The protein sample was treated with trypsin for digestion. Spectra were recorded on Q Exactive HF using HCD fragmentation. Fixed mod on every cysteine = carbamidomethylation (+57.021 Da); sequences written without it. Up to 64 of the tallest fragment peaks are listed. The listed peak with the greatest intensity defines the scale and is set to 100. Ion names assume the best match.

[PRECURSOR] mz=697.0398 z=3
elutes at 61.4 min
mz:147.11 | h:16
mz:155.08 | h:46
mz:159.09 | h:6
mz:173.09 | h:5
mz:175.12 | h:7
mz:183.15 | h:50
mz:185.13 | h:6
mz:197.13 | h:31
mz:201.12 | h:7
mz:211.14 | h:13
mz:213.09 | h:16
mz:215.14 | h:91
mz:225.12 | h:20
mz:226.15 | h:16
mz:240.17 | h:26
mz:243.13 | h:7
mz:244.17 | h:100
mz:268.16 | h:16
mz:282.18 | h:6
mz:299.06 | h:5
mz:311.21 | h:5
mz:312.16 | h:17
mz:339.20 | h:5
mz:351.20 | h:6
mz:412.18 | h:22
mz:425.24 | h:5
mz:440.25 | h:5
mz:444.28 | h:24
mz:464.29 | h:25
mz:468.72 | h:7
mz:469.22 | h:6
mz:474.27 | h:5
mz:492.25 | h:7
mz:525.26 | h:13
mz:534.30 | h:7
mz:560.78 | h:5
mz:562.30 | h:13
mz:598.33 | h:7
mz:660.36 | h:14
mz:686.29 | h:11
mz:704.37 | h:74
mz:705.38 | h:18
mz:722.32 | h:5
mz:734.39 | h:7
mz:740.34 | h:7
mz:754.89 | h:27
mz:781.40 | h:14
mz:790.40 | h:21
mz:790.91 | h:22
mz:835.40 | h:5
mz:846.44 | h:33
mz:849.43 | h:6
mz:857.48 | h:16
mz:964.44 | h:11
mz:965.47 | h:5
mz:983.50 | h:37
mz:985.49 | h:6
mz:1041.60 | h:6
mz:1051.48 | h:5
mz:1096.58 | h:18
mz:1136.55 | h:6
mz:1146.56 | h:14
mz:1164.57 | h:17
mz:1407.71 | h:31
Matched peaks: y2 at 244.17 | a2 at 215.14 | y12++ at 704.37 | int(PI-CO) at 183.15 | int(GP) at 155.08 | y8 at 983.50 | y7 at 846.44 | y12 at 1407.71 | y13++ at 754.89 | y4 at 444.28 | y14++ isotope at 790.91 | y14++ at 790.40 | b2-H2O at 225.12 | y9 at 1096.58 | int(PDV) at 312.16 | int(IGP) at 268.16 | int(PD) at 213.09 | y1 at 147.11 | y2-H2O at 226.15 | y6 at 660.36 | y14-H2O++ at 781.40 | int(PDVLH) at 562.30 | int(PI) at 211.14 | y10++ at 598.33 | int(SL) at 201.12 | b2 at 243.13 | y8++ at 492.25 | int(PIA) at 282.18 | Imm-W at 159.09 | int(IA) at 185.13 | int(GPIA) at 339.20 | y8-H2O at 965.47 | int(PDVL) at 425.24 | int(AT) at 173.09
Match: EIGPIATPDVLHWTDSLPK
Reliability: 99%
Modifications: none | Chemical formula: C96H149N23O29 | Calculated monoisotopic mass: 2088.0892 Da | Matched intensity: 72% | Cleavages seen: 12 of 18 | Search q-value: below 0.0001 | Neutral mass: 2088.098 Da | Order not fixed by the main ion series: E1-I2, G3-I5, P8-D9, T14-D15, S16-L17